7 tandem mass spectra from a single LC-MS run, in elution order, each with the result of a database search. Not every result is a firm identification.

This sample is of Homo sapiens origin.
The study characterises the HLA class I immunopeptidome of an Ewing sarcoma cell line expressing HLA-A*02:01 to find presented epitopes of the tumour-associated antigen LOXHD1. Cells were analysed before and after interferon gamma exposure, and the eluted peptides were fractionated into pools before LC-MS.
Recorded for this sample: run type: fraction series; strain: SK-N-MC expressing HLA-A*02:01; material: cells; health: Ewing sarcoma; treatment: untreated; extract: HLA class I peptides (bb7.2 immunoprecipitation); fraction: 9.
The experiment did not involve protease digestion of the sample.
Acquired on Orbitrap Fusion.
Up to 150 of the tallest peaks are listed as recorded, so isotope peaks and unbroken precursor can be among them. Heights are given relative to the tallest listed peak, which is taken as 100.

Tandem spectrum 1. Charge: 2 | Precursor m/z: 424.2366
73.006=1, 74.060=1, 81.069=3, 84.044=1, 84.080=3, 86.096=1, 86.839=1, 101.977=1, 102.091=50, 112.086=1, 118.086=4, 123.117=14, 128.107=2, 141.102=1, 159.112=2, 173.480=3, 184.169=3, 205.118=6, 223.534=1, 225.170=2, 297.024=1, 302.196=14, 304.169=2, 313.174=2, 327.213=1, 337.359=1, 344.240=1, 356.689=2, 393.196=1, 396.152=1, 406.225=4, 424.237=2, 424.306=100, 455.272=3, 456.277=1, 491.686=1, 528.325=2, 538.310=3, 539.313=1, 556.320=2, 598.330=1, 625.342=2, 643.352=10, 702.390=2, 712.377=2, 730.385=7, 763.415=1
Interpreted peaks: 74.06 (immonium T) | 84.04 (immonium Q-NH3) | 86.10 (immonium L/I) | 112.09 (immonium R-NH3) | 118.09 (y1) | 205.12 (y2) | 313.17 (b6-H2O 2+) | 327.21 (b3) | 356.69 (b7-H2O 2+) | 393.20 (y4) | 424.24 (precursor 2+) | 455.27 (b4) | 456.28 (b4 M+1) | 528.33 (a5) | 538.31 (b5-H2O) | 539.31 (b5-H2O M+1) | 556.32 (b5) | 625.34 (b6-H2O) | 643.35 (b6) | 702.39 (a7) | 712.38 (b7-H2O) | 730.39 (b7)
Sequence: RIGQTSSV - 0.90
Formula: C34H62N12O13; Species: Homo sapiens

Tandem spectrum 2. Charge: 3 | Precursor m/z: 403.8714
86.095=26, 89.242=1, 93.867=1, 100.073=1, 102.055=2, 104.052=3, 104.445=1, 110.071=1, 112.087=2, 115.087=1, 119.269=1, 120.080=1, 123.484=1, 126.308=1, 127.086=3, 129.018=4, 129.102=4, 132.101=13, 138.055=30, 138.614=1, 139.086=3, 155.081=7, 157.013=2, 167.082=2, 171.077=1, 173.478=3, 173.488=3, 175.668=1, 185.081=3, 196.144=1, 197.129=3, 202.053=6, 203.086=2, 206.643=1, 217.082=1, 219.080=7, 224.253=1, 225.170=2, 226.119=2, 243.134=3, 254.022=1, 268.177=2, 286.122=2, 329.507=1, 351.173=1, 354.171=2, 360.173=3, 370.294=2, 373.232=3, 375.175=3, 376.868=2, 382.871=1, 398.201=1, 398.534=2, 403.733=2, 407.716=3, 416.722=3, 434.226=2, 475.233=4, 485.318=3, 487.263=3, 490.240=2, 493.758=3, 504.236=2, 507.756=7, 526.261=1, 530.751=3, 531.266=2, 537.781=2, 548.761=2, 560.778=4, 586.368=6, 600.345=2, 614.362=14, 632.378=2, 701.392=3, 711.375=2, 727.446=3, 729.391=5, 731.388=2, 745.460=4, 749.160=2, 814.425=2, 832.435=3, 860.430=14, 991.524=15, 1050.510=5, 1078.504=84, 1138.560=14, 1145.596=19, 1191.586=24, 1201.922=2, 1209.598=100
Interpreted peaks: 86.10 (immonium L/I) | 102.06 (immonium E) | 104.05 (immonium M) | 112.09 (immonium R-NH3) | 132.10 (y1) | 155.08 (b2-CH4SO) | 219.08 (b2) | 243.13 (y2-H2O) | 286.12 (b3-CH4SO) | 373.23 (y6 2+) | 375.18 (b6 2+) | 475.23 (b8 2+) | 485.32 (KRIS internal) | 487.26 (y8-H2O 2+) | 530.75 (b9-H2O 2+) | 560.78 (y9-H2O 2+) | 727.45 (y6-H2O) | 745.46 (y6) | 991.52 (y8) | 1050.51 (a9) | 1078.50 (b9) | 1138.56 (y9) | 1209.60 (precursor)
Sequence: AM[+15.9949]MDKRISEL - 0.95
Formula: C49H88N14O17S2; Species: Homo sapiens

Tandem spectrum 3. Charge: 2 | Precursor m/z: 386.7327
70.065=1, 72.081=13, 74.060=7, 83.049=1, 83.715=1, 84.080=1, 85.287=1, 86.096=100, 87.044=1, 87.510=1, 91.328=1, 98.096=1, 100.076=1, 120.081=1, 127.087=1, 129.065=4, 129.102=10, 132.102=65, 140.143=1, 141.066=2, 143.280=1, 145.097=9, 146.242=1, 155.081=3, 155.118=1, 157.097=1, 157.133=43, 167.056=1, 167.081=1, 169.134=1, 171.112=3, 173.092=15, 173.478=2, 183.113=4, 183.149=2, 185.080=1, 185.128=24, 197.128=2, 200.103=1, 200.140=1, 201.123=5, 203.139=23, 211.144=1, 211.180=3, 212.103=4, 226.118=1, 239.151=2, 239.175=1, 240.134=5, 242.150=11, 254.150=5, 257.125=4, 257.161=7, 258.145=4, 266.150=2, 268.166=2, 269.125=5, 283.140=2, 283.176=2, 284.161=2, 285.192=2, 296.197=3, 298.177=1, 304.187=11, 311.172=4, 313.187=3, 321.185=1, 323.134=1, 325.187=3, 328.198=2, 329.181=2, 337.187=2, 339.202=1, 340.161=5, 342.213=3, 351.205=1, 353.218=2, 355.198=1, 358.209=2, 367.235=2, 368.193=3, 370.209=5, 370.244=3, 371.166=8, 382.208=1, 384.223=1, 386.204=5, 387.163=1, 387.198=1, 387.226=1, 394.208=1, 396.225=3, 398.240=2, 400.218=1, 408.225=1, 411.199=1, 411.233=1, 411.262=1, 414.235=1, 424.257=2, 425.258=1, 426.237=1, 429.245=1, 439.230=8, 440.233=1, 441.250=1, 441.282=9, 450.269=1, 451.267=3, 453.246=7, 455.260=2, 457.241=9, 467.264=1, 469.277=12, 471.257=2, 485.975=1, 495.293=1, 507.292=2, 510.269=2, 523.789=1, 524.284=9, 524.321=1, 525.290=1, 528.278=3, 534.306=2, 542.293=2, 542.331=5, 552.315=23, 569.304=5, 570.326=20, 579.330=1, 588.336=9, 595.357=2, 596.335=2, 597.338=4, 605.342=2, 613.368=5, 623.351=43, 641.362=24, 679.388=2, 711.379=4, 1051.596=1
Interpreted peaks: 72.08 (immonium V) | 74.06 (immonium T) | 86.10 (immonium L/I) | 129.07 (GA internal) | 129.10 (GV-CO internal) | 132.10 (y1) | 145.10 (TA-CO internal) | 155.08 (TA-H2O internal) | 157.10 (GV internal) | 157.13 (a2) | 171.11 (LG internal) | 173.09 (TA internal) | 183.11 (VT-H2O internal) | 185.13 (b2) | 201.12 (VT internal) | 203.14 (y2) | 240.13 (GVT-H2O internal) | 242.15 (b3) | 258.15 (GVT internal) | 285.19 (a4) | 304.19 (y3) | 313.19 (b4) | 329.18 (AGVT internal) | 342.21 (a5) | 370.21 (b5) | 441.28 (a6) | 451.27 (b6-H2O) | 469.28 (b6) | 542.33 (a7) | 552.32 (b7-H2O) | 570.33 (b7) | 588.34 (y7) | 613.37 (a8) | 623.35 (b8-H2O) | 641.36 (b8)
Sequence: ALGAGVTAL - 0.95
Formula: C34H61N9O11; Species: Homo sapiens

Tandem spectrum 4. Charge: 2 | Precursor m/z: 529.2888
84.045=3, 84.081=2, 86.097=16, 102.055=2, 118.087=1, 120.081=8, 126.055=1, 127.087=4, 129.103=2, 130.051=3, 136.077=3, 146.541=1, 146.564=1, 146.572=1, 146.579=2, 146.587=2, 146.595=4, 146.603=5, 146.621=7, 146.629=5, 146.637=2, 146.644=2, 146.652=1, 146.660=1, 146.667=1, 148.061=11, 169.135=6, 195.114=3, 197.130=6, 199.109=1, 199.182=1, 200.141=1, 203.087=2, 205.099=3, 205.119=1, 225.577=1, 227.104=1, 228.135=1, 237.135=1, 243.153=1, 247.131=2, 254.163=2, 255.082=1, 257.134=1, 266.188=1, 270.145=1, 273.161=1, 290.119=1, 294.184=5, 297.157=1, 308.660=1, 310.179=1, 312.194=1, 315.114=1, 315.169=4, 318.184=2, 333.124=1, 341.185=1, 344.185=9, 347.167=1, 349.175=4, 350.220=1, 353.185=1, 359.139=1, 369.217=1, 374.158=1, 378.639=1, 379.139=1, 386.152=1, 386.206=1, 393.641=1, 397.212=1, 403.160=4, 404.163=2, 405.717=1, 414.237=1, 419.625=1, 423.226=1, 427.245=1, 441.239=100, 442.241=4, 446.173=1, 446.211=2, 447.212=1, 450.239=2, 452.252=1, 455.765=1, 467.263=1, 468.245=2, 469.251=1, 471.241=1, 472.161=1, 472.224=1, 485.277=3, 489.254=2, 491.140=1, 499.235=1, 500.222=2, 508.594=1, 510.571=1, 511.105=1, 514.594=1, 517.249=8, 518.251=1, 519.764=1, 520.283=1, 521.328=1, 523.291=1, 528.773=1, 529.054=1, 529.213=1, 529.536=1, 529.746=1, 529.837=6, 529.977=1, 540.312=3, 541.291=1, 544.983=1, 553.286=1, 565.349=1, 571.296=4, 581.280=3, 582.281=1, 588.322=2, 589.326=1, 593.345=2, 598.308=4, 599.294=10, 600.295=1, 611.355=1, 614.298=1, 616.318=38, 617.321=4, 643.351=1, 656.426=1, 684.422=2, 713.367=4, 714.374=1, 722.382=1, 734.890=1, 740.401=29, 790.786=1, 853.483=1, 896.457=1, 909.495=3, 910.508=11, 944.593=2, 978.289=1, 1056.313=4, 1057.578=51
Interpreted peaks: 84.05 (immonium E-H2O) | 86.10 (immonium L/I) | 102.06 (immonium E) | 120.08 (immonium F) | 130.05 (y1-H2O) | 148.06 (y1) | 205.10 (b2) | 318.18 (b3) | 374.16 (y3) | 427.25 (y7 2+) | 455.77 (b8 2+) | 520.28 (precursor-H2O 2+) | 643.35 (y5) | 656.43 (a6) | 684.42 (b6) | 722.38 (y6-H2O) | 740.40 (y6) | 853.48 (y7) | 1057.58 (precursor)
Sequence: FGLPRLPEE - 0.75

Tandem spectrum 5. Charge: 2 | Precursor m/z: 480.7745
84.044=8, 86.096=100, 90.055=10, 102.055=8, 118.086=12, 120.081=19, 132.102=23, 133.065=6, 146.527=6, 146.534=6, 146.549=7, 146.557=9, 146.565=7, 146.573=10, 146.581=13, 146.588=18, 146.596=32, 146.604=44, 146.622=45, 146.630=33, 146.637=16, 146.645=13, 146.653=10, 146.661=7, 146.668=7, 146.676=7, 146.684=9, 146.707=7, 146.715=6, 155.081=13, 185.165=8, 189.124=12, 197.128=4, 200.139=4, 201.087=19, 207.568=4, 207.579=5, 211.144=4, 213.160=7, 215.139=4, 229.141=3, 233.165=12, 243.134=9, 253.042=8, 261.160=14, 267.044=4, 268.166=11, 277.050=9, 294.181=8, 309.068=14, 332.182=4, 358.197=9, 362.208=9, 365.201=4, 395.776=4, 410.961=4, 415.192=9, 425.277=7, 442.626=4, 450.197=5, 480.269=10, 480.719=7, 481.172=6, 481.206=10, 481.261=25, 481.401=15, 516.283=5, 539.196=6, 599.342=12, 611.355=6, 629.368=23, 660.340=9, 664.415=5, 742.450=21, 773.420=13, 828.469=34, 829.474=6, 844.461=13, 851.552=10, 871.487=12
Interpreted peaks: 84.04 (immonium E-H2O) | 86.10 (immonium L/I) | 90.06 (y1) | 102.06 (immonium E) | 120.08 (immonium F) | 201.09 (y2-H2O) | 233.17 (a2) | 261.16 (b2) | 268.17 (PGL internal) | 332.18 (y3) | 362.21 (b3) | 516.28 (b5) | 599.34 (y6) | 611.36 (b6-H2O) | 629.37 (b6) | 742.45 (b7) | 871.49 (b8)
Sequence: FLTPGLLEA - 0.90
Formula: C46H73N9O13
Probably mixed in: STNFPIIAV, charge 2, m/z 481.27; its peaks: 118.09 (y1) | 189.12 (y2) | 450.20 (b4) | 660.34 (b6) | 773.42 (b7) | 844.46 (b8)

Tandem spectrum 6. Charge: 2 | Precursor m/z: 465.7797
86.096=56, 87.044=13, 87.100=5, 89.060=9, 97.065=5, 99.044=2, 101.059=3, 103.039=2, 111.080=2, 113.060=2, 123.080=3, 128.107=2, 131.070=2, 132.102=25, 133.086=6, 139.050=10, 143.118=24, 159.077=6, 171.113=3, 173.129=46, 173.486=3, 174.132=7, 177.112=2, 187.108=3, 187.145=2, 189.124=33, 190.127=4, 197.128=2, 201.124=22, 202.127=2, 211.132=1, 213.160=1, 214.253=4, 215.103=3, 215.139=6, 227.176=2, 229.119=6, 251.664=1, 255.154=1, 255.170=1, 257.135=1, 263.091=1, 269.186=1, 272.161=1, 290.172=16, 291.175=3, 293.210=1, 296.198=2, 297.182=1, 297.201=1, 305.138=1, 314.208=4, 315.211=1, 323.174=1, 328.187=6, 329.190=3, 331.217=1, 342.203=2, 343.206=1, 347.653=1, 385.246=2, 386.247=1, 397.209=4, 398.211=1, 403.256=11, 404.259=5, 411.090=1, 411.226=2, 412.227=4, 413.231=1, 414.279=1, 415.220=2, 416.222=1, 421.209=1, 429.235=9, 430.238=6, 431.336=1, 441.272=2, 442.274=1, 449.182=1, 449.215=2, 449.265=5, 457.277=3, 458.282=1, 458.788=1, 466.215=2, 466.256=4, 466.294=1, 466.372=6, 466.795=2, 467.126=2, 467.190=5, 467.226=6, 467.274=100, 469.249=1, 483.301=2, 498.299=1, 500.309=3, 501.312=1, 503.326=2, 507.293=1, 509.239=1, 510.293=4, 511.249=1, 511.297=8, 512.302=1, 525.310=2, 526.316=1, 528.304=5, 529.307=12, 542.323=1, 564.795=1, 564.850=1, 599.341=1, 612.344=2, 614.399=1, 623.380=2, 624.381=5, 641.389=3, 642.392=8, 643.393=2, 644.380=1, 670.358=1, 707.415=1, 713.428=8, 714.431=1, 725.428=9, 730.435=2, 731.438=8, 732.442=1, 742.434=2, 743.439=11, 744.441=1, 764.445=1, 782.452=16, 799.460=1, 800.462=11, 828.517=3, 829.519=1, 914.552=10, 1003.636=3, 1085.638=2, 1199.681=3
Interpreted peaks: 86.10 (immonium L/I) | 87.10 (immonium L/I M+1) | 132.10 (y1) | 159.08 (TG internal) | 171.11 (y2-H2O) | 173.13 (a2) | 174.13 (a2 M+1) | 187.11 (DV-CO internal) | 187.15 (LT-CO internal) | 189.12 (y2) | 190.13 (y2 M+1) | 197.13 (LT-H2O internal) | 201.12 (b2) | 202.13 (b2 M+1) | 213.16 (VL internal) | 215.10 (DV internal) | 215.14 (LT internal) | 227.18 (IL internal) | 229.12 (LD internal) | 272.16 (y3-H2O) | 290.17 (y3) | 291.18 (y3 M+1) | 296.20 (b3-H2O) | 314.21 (b3) | 315.21 (b3 M+1) | 328.19 (LDV internal) | 329.19 (LDV internal M+1) | 342.20 (ILD internal) | 385.25 (y4-H2O) | 386.25 (y4-H2O M+1) | 403.26 (y4) | 404.26 (y4 M+1) | 411.23 (b4-H2O) | 429.24 (b4) | 441.27 (ILDV internal) | 442.27 (ILDV internal M+1) | 500.31 (a5) | 501.31 (a5 M+1) | 510.29 (b5-H2O) | 528.30 (b5) | 599.34 (y6-H2O) | 623.38 (b6-H2O) | 641.39 (b6) | 730.44 (y7) | 742.43 (b7) | 799.46 (b8)
Sequence: SILDVLTGI - 0.98
Formula: C42H75N9O14; Species: Homo sapiens

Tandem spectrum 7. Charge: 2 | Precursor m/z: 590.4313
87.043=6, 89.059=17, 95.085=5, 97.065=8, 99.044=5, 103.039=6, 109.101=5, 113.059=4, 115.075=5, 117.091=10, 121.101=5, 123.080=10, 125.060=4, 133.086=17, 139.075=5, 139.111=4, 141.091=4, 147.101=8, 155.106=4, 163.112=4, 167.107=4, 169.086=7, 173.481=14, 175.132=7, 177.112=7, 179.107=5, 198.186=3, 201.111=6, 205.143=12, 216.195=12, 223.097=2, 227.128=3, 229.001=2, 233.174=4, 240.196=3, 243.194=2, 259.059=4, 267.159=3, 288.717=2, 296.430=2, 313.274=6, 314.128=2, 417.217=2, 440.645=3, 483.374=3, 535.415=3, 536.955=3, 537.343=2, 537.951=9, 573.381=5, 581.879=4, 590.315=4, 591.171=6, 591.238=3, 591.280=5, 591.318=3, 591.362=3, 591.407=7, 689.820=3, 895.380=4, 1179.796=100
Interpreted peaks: no assignments
Sequence: no confident match